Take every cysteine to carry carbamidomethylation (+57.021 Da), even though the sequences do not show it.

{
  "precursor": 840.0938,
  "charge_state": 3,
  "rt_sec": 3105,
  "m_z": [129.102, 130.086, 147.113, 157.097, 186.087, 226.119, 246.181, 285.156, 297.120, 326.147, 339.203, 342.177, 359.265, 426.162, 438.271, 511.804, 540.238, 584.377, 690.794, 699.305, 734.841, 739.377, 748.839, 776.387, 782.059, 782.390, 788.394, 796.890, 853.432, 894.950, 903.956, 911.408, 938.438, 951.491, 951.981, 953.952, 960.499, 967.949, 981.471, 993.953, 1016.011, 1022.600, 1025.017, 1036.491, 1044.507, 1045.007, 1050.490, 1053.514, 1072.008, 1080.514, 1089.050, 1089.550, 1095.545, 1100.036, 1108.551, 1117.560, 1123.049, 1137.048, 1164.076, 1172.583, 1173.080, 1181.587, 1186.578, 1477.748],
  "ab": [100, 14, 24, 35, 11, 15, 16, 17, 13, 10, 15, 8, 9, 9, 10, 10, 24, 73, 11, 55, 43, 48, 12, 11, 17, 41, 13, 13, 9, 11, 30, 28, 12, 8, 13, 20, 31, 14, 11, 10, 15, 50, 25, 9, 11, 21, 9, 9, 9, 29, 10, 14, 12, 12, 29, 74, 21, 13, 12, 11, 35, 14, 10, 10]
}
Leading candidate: unassigned

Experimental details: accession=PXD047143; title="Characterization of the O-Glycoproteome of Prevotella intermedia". Organism(s): Prevotella intermedia ATCC 25611 = DSM 20706. Sample details: strain: ATCC 25611. The proteins had been digested by trypsin. Mass spectrometer used: Orbitrap Fusion Lumos.